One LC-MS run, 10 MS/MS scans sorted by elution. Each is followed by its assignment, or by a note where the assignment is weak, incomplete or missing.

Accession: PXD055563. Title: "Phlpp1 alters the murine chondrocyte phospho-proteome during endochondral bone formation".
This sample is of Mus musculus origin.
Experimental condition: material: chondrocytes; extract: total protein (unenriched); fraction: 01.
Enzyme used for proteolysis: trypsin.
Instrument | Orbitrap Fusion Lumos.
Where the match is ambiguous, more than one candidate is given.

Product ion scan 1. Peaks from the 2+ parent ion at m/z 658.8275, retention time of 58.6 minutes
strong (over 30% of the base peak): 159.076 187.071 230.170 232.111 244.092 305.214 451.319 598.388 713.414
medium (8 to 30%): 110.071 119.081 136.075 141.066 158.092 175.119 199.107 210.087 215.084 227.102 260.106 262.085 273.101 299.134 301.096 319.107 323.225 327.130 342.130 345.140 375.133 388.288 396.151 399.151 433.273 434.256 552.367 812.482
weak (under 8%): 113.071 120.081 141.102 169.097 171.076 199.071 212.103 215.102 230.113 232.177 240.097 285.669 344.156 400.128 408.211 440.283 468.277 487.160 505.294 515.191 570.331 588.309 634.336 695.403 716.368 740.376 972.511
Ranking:
  DAGTC[Carbamidomethyl]VDFK[TMTpro], probability 0.99
Backbone bonds with an ion: 7 of 8
From protein: Collagen alpha-3(VI) chain (Col6a3, E9PWQ3)
Observed mass: 1315.640 Da
Annotation:
| m/z | ion |
|---|---|
| 120.081 | Imm-F |
| 159.076 | a2+ |
| 187.071 | b2+ |
| 212.103 | int. AGT-H2O |
| 215.102 | int. VD |
| 230.113 | int. AGT |
| 232.111 | int. C[Carbamidomethyl]V-CO |
| 244.092 | b3+ |
| 260.106 | int. C[Carbamidomethyl]V |
| 262.085 | int. TC[Carbamidomethyl] |
| 301.096 | int. GTC[Carbamidomethyl]-H2O |
| 305.214 | whole tag |
| 319.107 | int. GTC[Carbamidomethyl] |
| 327.130 | b4-H2O+ |
| 345.140 | b4+ |
| 375.133 | int. C[Carbamidomethyl]VD |
| 451.319 | y1+ |
| 487.160 | b5-H2O+ |
| 598.388 | y2+ |
| 695.403 | y3-H2O+ |
| 713.414 | y3+ |
| 812.482 | y4+ |
| 972.511 | y5+ |

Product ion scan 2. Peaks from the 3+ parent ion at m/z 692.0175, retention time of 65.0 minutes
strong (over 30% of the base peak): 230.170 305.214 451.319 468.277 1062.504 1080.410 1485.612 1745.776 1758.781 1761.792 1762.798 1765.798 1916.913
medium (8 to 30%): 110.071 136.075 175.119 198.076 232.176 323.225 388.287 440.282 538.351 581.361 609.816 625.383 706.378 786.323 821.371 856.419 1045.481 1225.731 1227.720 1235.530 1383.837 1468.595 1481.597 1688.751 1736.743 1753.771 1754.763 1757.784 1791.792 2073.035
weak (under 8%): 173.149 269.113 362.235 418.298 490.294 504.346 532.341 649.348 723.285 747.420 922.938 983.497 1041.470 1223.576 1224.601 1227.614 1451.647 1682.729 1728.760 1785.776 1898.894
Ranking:
  [TMTpro]-YIC[Carbamidomethyl]DNQDTISSK[TMTpro] and a sodium ion in place of a proton (+21.982 Da), position not fixed by the fragments, probability 0.40
Observed mass: 2073.031 Da
Annotation:
| m/z | ion |
|---|---|
| 136.075 | Imm-Y |
| 305.214 | whole tag |
| 440.282 | a1+ |
| 451.319 | y1+ |
| 468.277 | b1+ |
| 538.351 | y2+ |
| 581.361 | b2+ |
| 609.816 | y8++ |
| 625.383 | y3+ |
| 856.419 | b4+ |
| 1235.530 | b7+ |

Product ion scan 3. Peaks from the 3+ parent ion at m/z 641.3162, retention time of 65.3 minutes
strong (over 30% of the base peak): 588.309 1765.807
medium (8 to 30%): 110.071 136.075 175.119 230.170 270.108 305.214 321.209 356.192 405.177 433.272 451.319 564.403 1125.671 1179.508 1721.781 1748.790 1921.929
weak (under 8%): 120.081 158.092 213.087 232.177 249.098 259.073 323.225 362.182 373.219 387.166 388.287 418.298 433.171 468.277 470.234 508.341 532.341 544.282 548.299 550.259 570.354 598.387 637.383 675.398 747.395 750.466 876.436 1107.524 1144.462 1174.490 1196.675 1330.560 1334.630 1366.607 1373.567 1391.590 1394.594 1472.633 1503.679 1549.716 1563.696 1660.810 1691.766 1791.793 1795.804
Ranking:
  [TMTpro]-QVTQSYWDTNPTR with a sodium ion in place of a proton (+21.982 Da) (unlocalised), probability 0.40
Observed mass: 1920.927 Da
Annotation:
| m/z | ion |
|---|---|
| 136.075 | Imm-Y |
| 158.092 | y1-NH3+ |
| 175.119 | y1+ |
| 305.214 | whole tag |
| 356.192 | y3-NH3+ |
| 373.219 | y3+ |
| 433.272 | b1+ |
| 470.234 | y4-NH3+ |
| 532.341 | b2+ |
| 588.309 | y5+ |
| 1144.462 | y9-NH3+ |
| 1334.630 | b8+ |
| 1373.567 | y11-NH3+ |
| 1472.633 | y12-NH3+ |
| 1549.716 | b10+ |
| 1921.929 | parent+ |

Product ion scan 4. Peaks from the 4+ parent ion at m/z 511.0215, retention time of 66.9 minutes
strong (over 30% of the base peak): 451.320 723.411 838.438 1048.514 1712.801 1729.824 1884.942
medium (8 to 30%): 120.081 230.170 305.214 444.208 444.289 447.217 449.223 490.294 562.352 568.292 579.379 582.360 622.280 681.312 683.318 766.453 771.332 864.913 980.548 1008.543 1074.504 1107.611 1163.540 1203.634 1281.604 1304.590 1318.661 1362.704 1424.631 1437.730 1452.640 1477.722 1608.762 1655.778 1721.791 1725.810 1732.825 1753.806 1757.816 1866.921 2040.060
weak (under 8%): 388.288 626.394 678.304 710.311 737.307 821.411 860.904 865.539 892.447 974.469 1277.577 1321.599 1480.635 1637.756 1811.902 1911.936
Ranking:
  [TMTpro]-RFDDAVVQSDMK[TMTpro] with a sodium ion in place of a proton (+21.982 Da); the site is not settled, probability 0.90
From protein: Heat shock cognate 71 kDa protein (Hspa8, P63017)
Observed mass: 2040.057 Da
Annotation:
| m/z | ion |
|---|---|
| 120.081 | Imm-F |
| 305.214 | whole tag |
| 451.320 | y1+ |
| 582.360 | y2+ |
| 723.411 | b3+ |
| 821.411 | b4-NH3+ |
| 838.438 | b4+ |
| 892.447 | b5-NH3+ |
| 980.548 | a6+ |
| 1008.543 | b6+ |
| 1107.611 | b7+ |
| 1203.634 | y8+ |
| 1318.661 | y9+ |

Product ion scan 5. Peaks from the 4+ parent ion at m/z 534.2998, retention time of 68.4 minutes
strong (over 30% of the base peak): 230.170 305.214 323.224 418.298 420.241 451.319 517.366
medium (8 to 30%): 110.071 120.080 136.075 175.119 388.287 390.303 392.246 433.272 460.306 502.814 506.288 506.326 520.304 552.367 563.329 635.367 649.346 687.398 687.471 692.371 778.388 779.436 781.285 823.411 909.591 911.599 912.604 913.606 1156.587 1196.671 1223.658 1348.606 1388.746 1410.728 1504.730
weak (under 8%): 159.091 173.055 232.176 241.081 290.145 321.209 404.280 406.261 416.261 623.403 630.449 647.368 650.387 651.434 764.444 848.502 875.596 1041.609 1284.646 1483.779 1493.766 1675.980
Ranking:
  [TMTpro]-IVIGYQSHADTATK[TMTpro] plus a sodium ion in place of a proton (+21.982 Da), site not determined, probability 0.90
From protein: Eukaryotic translation initiation factor 4E (Eif4e, P63073)
Observed mass: 2133.170 Da
Annotation:
| m/z | ion |
|---|---|
| 110.071 | Imm-H |
| 136.075 | Imm-Y |
| 305.214 | whole tag |
| 390.303 | a1+ |
| 418.298 | b1+ |
| 451.319 | y1+ |
| 517.366 | b2+ |
| 552.367 | y2+ |
| 623.403 | y3+ |
| 630.449 | b3+ |
| 687.471 | b4+ |
| 1156.587 | y8+ |
| 1284.646 | y9+ |
| 1410.728 | b10+ |
| 1493.766 | b11-H2O+ |
| 1504.730 | y11+ |

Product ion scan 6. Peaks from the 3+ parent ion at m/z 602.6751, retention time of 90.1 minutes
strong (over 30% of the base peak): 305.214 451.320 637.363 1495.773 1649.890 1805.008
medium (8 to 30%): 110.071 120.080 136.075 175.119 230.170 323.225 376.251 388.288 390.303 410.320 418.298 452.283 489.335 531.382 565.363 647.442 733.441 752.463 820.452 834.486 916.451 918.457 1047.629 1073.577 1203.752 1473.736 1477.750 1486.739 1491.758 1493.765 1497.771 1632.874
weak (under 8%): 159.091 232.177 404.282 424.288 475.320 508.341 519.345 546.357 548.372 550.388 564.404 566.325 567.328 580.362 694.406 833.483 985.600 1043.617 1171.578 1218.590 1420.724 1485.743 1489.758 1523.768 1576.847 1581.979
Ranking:
  [TMTpro]-SLLDASEEAIK[TMTpro] and a sodium ion in place of a proton (+21.982 Da), position not fixed by the fragments, probability 0.40
Observed mass: 1805.003 Da
Annotation:
| m/z | ion |
|---|---|
| 305.214 | whole tag |
| 451.320 | y1+ |
| 564.404 | y2+ |
| 733.441 | b4+ |
| 1073.577 | y7+ |
| 1171.578 | b8+ |

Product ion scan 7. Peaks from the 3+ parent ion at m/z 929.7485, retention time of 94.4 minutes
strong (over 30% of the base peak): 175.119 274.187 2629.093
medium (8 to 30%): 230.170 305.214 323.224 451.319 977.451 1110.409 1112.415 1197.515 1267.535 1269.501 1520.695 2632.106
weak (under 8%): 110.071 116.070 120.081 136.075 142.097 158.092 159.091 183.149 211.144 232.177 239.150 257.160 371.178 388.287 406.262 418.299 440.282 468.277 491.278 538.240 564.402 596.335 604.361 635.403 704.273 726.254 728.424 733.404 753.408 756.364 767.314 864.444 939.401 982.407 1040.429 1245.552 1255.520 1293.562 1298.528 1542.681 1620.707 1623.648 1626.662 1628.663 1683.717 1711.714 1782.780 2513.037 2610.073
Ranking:
  [TMTpro]-YQC[Carbamidomethyl]TC[Carbamidomethyl]LDGAVGC[Carbamidomethyl]VPLC[Carbamidomethyl]SMDVR + a sodium ion in place of a proton (+21.982 Da) (site open), probability 0.90
From protein: CCN family member 2 (Ccn2, P29268)
Observed mass: 2786.224 Da
Annotation:
| m/z | ion |
|---|---|
| 136.075 | Imm-Y |
| 158.092 | y1-NH3+ |
| 175.119 | y1+ |
| 183.149 | int. PL-CO |
| 211.144 | int. PL |
| 257.160 | y2-NH3+ |
| 274.187 | y2+ |
| 305.214 | whole tag |
| 440.282 | a1+ |
| 468.277 | b1+ |
| 596.335 | b2+ |
| 704.273 | int. PLC[Carbamidomethyl]SMD |
| 756.364 | b3+ |
| 767.314 | y6+ |
| 977.451 | y8+ |
| 1267.535 | b7+ |
| 1293.562 | y11+ |
| 1520.695 | y14+ |
| 1683.717 | a12+ |
| 1711.714 | b12+ |

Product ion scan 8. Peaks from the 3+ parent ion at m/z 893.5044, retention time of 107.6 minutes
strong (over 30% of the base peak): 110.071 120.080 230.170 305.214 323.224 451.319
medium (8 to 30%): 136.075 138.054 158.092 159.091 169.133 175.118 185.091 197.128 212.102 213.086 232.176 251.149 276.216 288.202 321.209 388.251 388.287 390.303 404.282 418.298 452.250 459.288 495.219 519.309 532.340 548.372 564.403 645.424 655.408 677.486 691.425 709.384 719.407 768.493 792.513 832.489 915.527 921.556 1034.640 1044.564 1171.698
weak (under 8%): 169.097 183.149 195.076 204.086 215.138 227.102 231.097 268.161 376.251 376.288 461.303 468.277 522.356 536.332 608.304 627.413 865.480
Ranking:
  [TMTpro]-M[Oxidation]APVITEETTLHLEDIIK[TMTpro] isolated at M+1, probability 0.95
Backbone bonds with an ion: 10 of 17
From protein: U3 small nucleolar ribonucleoprotein protein MPP10 (Mphosph10, Q810V0)
Observed mass: 2677.491 Da (M+1 peak)
Annotation:
| m/z | ion |
|---|---|
| 110.071 | Imm-H |
| 305.214 | whole tag |
| 388.251 | y4-NH3++ |
| 451.319 | y1+ |
| 452.250 | b1+ |
| 459.288 | b2-CH4SO+ |
| 495.219 | int. HLED |
| 564.403 | y2+ |
| 655.408 | b4-CH4SO+ |
| 677.486 | y3+ |
| 719.407 | b4+ |
| 768.493 | b5-CH4SO+ |
| 792.513 | y4+ |
| 832.489 | b5+ |
| 915.527 | b6-H2O+ |
| 921.556 | y5+ |
| 1034.640 | y6+ |
| 1044.564 | b7-H2O+ |
| 1171.698 | y7+ |

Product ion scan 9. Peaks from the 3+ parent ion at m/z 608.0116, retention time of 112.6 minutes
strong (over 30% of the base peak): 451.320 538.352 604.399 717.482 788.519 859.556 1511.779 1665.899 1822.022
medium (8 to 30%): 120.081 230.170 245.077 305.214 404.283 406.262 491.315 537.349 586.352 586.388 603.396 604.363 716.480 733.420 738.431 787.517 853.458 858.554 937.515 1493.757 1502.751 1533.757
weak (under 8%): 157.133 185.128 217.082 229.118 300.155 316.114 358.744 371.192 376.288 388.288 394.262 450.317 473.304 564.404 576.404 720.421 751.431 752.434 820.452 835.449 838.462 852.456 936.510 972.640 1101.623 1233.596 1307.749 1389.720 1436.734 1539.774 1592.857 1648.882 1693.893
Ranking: not identified
Observed mass: 1821.013 Da

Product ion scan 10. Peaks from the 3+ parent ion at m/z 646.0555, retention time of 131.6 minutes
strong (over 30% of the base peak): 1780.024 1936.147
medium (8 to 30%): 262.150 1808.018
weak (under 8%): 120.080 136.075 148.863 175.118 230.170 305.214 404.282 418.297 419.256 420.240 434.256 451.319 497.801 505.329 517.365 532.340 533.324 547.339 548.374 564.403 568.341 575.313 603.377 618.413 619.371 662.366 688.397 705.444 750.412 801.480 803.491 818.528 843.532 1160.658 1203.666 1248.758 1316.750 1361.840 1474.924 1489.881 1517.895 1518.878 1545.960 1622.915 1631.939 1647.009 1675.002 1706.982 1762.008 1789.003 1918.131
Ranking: no confident match
Observed mass: 1935.145 Da